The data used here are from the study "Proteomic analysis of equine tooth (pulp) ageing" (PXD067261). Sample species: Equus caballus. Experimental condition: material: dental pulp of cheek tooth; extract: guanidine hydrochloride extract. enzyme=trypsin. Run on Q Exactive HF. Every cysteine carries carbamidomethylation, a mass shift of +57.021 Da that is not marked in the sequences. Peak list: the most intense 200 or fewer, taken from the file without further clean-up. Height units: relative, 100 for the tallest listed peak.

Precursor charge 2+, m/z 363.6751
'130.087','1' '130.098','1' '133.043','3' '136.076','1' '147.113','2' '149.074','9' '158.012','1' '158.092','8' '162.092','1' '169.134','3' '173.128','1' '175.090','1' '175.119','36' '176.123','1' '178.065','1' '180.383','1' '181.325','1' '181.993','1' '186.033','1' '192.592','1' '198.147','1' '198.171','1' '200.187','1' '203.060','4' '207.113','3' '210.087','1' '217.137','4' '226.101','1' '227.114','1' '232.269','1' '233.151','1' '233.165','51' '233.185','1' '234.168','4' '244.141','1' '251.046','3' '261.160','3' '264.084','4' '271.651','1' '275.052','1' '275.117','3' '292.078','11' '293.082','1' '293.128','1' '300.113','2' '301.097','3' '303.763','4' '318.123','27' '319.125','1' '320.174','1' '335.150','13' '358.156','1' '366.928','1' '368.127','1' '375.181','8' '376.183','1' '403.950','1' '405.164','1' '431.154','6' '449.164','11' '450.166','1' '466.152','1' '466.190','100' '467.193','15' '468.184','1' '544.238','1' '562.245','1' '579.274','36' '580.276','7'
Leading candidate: TYSGGNK
Confidence: tentative
Next best: none
Measured neutral mass: 725.336 Da
Peak assignments: 130.087 y1-NH3, 136.076 immonium Y, 147.113 y1, 261.160 y2, 466.190 b5, 467.193 b5 isotope